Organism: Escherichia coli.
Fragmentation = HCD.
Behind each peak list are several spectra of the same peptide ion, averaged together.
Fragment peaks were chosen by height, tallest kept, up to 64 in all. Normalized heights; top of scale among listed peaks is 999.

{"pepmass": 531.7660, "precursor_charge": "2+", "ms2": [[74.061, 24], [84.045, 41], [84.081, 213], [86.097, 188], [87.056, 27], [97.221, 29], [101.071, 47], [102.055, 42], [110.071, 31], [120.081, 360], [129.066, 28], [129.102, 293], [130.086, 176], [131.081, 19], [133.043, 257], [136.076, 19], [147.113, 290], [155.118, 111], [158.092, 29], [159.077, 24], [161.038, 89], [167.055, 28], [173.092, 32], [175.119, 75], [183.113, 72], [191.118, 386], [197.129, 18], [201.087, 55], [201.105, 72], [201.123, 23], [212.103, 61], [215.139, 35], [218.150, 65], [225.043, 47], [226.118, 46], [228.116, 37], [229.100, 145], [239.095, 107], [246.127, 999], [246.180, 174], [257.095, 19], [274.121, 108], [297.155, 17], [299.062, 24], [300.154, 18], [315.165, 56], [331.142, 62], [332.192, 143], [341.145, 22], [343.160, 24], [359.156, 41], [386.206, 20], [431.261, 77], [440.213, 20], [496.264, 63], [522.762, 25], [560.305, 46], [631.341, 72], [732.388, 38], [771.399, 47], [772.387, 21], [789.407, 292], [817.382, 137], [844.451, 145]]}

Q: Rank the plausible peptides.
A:
1. C(cam)LGTAEVNAK (prob. 0.99)

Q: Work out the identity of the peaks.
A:
  74.061 Imm-T
  84.045 Imm-E-18
  84.081 Imm-K-17
  86.097 Imm-L/I
  87.056 Imm-N
  102.055 Imm-E
  129.102 y1-18
  130.086 y1-17
  131.081 internal GT-28
  133.043 a1
  147.113 y1
  159.077 internal GT
  173.092 internal TA
  201.087 internal AE
  201.123 y2-17
  218.150 y2
  246.127 a2
  274.121 b2
  300.154 internal AEV
  315.165 y3-17
  331.142 b3
  332.192 y3
  343.160 internal EVN
  359.156 internal GTAE
  386.206 y8-18(2+)
  431.261 y4
  522.762 precursor-18(2+)
  560.305 y5
  631.341 y6
  732.388 y7
  771.399 y8-18
  772.387 y8-17
  789.407 y8

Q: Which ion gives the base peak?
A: The peak at m/z 246.127 belongs to a2, i.e. the first 2 residues (CL), charge 1+, minus CO.

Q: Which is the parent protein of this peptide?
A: Inner membrane protein YjiG (yjiG, P0AEH8), residues 120 to 129.

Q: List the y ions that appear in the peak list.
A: y1, y2, y3, y4, y5, y6, y7 and y8.